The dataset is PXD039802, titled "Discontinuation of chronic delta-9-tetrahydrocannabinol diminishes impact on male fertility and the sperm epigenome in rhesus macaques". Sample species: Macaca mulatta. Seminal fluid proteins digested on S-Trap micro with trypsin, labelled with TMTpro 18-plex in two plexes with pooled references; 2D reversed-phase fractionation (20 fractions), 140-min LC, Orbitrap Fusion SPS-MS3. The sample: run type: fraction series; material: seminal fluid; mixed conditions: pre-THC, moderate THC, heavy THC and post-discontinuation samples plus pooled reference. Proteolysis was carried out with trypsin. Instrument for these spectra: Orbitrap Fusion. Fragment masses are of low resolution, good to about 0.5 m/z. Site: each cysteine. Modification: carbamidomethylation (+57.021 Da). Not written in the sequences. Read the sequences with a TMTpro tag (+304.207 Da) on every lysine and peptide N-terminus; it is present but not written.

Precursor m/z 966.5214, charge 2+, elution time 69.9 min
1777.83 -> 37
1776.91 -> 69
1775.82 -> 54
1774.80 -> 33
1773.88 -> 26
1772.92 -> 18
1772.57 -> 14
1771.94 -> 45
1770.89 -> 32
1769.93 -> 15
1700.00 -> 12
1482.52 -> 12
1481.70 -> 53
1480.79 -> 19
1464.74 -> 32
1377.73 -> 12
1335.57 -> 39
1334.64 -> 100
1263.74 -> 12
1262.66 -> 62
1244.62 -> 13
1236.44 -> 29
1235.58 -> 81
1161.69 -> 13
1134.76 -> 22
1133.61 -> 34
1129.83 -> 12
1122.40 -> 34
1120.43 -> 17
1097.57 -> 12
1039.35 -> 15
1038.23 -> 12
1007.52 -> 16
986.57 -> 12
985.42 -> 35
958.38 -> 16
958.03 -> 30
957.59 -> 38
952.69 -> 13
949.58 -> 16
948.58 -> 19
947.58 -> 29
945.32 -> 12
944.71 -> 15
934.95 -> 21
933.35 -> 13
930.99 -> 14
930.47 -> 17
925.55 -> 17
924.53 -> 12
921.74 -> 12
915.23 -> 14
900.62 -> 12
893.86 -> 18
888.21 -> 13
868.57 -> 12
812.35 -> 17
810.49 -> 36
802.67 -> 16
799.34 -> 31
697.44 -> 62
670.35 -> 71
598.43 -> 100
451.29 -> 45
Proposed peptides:
1. YSDEGEHLVFK, probability 0.99
Theoretical neutral mass: 1931.0286 Da
Precursor mass error: -0.2 ppm
Explained intensity: 57%
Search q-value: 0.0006
What each peak is:
451.29	y1
598.43	y2
670.35	b3
697.44	y3
799.34	b4
810.49	y4
930.47	y5-17
947.58	y5
948.58	y5 M+1
957.59	precursor-18^2
985.42	b6
986.57	b6 M+1
1122.40	b7
1133.61	y7
1134.76	y7 M+1
1235.58	b8
1236.44	b8 M+1
1244.62	y8-18
1262.66	y8
1263.74	y8 M+1
1334.64	b9
1335.57	b9 M+1
1377.73	y9
1464.74	y10
1481.70	b10
1482.52	b10 M+1